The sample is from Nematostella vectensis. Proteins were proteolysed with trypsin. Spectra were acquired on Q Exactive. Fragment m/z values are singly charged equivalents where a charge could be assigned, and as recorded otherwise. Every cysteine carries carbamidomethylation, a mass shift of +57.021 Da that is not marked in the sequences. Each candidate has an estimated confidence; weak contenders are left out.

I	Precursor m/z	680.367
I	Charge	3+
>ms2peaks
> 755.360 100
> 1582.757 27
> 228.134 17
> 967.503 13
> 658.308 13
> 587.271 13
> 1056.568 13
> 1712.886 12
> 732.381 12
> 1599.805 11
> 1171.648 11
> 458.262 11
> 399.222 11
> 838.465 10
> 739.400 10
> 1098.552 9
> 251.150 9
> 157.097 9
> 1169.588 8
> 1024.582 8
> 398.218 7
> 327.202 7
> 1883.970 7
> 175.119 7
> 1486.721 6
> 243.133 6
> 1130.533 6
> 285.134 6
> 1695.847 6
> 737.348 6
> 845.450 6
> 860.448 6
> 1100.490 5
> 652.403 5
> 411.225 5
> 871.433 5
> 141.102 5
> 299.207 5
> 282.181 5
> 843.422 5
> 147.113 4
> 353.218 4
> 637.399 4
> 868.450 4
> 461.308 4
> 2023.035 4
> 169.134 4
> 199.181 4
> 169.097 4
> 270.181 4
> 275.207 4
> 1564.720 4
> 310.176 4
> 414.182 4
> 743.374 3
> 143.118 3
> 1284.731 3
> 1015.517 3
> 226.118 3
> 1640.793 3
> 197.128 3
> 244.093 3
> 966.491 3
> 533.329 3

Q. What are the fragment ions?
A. y7 at 755.360; b3 at 228.134; y6 at 658.308; y5 at 587.271; y15 at 1712.886; y14 at 1599.805; b11 at 1171.648; b2 at 157.097; b10 at 1024.582; b4 at 327.202; y1 at 175.119; y13 at 1486.721; y10 at 1130.533; y5-H2O²⁺ at 285.134; y7-H2O at 737.348; internal-PA-CO at 141.102; a4 at 299.207; internal-LPA at 282.181; y8 at 868.450; internal-PA at 169.097; internal-VAV at 270.181; b12 at 1284.731; y9 at 1015.517

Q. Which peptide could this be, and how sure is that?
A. GVAVIINNKDFLPASGMHR (confidence 99%)

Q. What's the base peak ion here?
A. Peak at m/z 755.360, assigned y7: the last 7 residues (PASGMHR), charge 1+.

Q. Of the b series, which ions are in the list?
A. b2, b3, b4, b10, b11 and b12.

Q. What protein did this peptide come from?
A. Caspase-3 (NEMVEDRAFT_v1g234845, A7S364), residues 156 to 174.